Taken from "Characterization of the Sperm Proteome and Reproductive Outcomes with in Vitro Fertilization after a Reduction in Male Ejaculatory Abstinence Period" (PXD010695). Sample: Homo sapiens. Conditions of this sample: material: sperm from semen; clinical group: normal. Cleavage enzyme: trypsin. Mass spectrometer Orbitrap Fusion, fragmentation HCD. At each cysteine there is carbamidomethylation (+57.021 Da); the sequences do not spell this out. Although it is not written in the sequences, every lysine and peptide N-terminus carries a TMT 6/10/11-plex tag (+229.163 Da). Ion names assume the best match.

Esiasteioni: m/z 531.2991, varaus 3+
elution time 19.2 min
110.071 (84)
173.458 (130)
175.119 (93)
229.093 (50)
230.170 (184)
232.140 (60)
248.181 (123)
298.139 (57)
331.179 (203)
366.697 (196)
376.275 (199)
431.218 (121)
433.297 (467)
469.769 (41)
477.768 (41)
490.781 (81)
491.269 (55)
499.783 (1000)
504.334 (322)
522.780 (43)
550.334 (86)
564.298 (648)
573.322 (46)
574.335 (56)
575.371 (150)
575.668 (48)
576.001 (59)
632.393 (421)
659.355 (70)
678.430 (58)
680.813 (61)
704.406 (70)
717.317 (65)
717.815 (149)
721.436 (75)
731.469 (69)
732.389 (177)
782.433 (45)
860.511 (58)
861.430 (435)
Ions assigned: 376.275 = y1, 433.297 = y2, 504.334 = y3, 575.371 = y4, 632.393 = y5, 860.511 = y7, 564.298 = b3, 732.389 = b5, 861.430 = b6, 298.139 = PAE internal, 230.170 = cleaved tag
Candidate peptides:
- GYNPAEVGAAGK, high
Mods: only the fixed ones | Calculated mass: 1590.8772 Da | Error: -1.1 ppm | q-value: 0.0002 | Source protein: Translation initiation factor eIF2B subunit epsilon (EIF2B5, Q13144) | Location: 482-493